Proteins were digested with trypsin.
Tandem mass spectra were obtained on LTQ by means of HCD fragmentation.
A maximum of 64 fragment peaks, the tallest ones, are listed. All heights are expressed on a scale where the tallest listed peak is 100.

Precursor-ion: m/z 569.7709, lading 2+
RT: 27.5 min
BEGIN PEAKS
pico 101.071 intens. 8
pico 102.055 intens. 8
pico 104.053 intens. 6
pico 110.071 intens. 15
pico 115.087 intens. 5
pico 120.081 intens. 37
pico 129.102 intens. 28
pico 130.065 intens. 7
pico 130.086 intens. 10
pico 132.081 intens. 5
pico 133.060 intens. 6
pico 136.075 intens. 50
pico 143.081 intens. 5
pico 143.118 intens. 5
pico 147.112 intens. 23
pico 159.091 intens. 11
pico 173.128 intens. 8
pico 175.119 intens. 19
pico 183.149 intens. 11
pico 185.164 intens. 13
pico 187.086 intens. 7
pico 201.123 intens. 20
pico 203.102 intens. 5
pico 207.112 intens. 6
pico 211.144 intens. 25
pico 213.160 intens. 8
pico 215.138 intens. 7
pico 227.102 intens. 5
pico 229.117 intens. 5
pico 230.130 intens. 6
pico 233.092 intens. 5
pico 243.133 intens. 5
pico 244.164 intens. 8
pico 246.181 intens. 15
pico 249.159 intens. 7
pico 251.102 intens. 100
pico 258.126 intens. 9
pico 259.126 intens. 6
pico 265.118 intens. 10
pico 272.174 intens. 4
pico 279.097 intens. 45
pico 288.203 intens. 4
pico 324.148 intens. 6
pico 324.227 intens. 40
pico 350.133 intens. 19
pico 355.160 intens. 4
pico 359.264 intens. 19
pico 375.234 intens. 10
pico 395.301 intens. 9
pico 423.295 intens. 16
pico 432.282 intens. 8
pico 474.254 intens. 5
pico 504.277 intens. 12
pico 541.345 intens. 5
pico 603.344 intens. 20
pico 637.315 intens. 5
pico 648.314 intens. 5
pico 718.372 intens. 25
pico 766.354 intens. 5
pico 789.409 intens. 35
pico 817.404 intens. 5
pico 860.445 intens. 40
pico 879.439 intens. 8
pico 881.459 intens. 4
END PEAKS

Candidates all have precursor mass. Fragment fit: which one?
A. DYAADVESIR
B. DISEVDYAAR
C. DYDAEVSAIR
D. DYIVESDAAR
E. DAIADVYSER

It is A, DYAADVESIR. b and y ions matched to peaks: 10 for A, 2 for B, 4 for C, 3 for D and 1 for E.

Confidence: 99%
Matched peaks:
251.102	a2
136.075	imm Y
279.097	b2
860.445	y8
789.409	y7
718.372	y6
603.344	y5
201.123	int(SI)
175.119	y1
350.133	b3
504.277	y4
375.234	y3
102.055	imm E
173.128	int(SI-CO)
229.117	int(VE)
115.087	int(AA-CO)
143.081	int(AA)
288.203	y2